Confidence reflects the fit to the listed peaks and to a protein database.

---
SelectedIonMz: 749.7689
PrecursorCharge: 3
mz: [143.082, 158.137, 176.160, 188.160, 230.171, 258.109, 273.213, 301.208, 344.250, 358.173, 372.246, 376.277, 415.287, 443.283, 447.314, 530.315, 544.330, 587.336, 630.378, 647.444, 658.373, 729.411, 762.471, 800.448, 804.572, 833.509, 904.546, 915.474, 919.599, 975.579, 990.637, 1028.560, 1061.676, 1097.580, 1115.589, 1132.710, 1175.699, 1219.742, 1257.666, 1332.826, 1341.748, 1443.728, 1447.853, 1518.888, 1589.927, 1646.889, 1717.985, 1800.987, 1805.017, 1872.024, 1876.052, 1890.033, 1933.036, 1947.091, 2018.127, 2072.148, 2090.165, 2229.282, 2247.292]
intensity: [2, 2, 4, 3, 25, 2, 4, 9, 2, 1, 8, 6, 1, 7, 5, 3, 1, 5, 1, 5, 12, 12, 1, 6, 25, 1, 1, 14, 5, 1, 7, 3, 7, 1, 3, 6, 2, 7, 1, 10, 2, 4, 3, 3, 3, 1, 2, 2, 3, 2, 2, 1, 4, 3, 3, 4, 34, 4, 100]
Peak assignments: 376.277 y1 +K(tmt), 447.314 y2 +A, 804.572 y3 +K(tmt), 919.599 y4 +D, 990.637 y5 +A, 1061.676 y6 +A, 1132.710 y7 +A, 1219.742 y8 +S, 1332.826 y9 +L, 1447.853 y10 +D, 1518.888 y11 +A, 1589.927 y12 +A, 1717.985 y14 +GA, 1805.017 y15 +S, 1876.052 y16 +A, 1947.091 y17 +A, 301.208 b1 +(tmt)-A, 372.246 b2 +A, 443.283 b3 +A, 530.315 b4 +S, 587.336 b5 +G, 658.373 b6 +A, 729.411 b7 +A, 800.448 b8 +A, 915.474 b9 +D, 1028.560 b10 +L, 1115.589 b11 +S, 1257.666 b13 +AA, 1443.728 b15 +AD, 1800.987 b16 +K(tmt), 1872.024 b17 +A, 1097.580 b11-H2O, 273.213 a1, 344.250 a2, 415.287 a3, 630.378 a6, 2247.292 precursor, 143.082 AA internal, 258.109 AAD internal, 544.330 ADK(tmt) internal, 230.171 cleaved tag
Peptide: (tmt)-AAASGAAADLSAAADK(tmt)AK(tmt)
Reliability: firm
Modifications: a TMT 6/10/11-plex tag on the N-terminus, a TMT 6/10/11-plex tag on K16 and a TMT 6/10/11-plex tag on K18
Calculated monoisotopic mass: 2246.2839 Da
Share of listed intensity explained: 81%
Bonds covered: 17 of 17
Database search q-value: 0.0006
From protein: LIPOPROTEIN (H16_A3341, Q0K6G1)
Protein positions: 61-78
Protein's organism: Cupriavidus necator
Observed mass: 2246.285 Da
Stretches of unproven order: none

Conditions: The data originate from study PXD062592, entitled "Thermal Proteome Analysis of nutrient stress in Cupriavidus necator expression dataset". Taxon: Cupriavidus necator H16. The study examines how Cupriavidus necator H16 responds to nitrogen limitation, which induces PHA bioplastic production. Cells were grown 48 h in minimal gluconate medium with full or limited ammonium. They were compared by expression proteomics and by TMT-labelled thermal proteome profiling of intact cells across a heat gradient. Conditions of this sample: strain: H16; material: cells. Proteins were subjected to digestion with trypsin. Instrument for these spectra: Q Exactive. Charge deconvolution was applied to those fragments whose charge was readable.